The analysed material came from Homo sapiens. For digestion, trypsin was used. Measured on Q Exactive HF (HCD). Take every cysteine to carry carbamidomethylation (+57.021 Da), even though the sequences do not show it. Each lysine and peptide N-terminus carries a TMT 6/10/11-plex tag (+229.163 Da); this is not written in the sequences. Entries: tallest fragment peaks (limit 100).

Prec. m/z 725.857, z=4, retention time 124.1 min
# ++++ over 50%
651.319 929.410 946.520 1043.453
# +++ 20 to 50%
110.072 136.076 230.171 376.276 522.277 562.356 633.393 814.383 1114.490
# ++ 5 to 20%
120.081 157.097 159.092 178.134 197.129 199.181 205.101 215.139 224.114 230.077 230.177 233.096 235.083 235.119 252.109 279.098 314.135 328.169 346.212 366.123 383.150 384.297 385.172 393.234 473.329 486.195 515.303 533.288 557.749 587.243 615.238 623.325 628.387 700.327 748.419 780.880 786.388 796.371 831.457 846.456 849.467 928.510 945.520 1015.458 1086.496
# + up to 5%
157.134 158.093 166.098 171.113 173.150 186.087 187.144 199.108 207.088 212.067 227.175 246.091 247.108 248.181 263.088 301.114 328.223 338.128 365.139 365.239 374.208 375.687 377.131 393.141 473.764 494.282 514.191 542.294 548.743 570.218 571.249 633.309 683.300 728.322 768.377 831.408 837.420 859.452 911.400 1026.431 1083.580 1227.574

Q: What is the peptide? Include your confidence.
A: YEEYDNAIITMMNHPTDAWK
Chance of being right: 0.99

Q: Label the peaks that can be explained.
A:
| m/z | ion |
|---|---|
| 110.072 | H immonium |
| 136.076 | Y immonium |
| 158.093 | internal NA-CO |
| 159.092 | W immonium |
| 171.113 | internal PT-CO |
| 186.087 | internal NA |
| 187.144 | internal IT-CO |
| 197.129 | internal IT-H2O |
| 199.108 | internal PT |
| 199.181 | internal II-CO |
| 205.101 | internal TM-CO |
| 215.139 | internal IT |
| 224.114 | internal NH-CO |
| 227.175 | internal II |
| 230.077 | internal DN |
| 230.171 | tag ion |
| 233.096 | internal TM |
| 235.119 | internal HP |
| 246.091 | internal MN |
| 252.109 | internal NH |
| 263.088 | internal MM |
| 279.098 | internal YD |
| 301.114 | internal DNA |
| 314.135 | internal PTD |
| 328.223 | internal IIT |
| 365.239 | a1+ |
| 376.276 | y1+ |
| 377.131 | internal MMN |
| 383.150 | internal MNH |
| 385.172 | internal PTDA |
| 393.141 | internal YDN |
| 393.234 | b1+ |
| 473.764 | y6++ |
| 494.282 | a2+ |
| 514.191 | internal MMNH |
| 522.277 | b2+ |
| 533.288 | y7-H2O++ |
| 542.294 | y7++ |
| 562.356 | y2+ |
| 571.249 | internal PTDAW |
| 623.325 | a3+ |
| 633.309 | b3-H2O+ |
| 633.393 | y3+ |
| 651.319 | b3+ |
| 748.419 | y4+ |
| 780.880 | y11++ |
| 786.388 | a4+ |
| 796.371 | b4-H2O+ |
| 814.383 | b4+ |
| 831.457 | y5-H2O+ |
| 837.420 | y12++ |
| 849.467 | y5+ |
| 911.400 | b5-H2O+ |
| 928.510 | y6-H2O+ |
| 929.410 | b5+ |
| 946.520 | y6+ |
| 1015.458 | a6+ |
| 1026.431 | b6-NH3+ |
| 1043.453 | b6+ |
| 1083.580 | y7+ |
| 1086.496 | a7+ |
| 1114.490 | b7+ |
| 1227.574 | b8+ |

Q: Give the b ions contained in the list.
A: b1, b2, b3, b4, b5, b6, b7 and b8.

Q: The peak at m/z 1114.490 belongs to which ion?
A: The signal at m/z 1114.490 corresponds to b7+, namely the first 7 residues (YEEYDNA), charge 1+.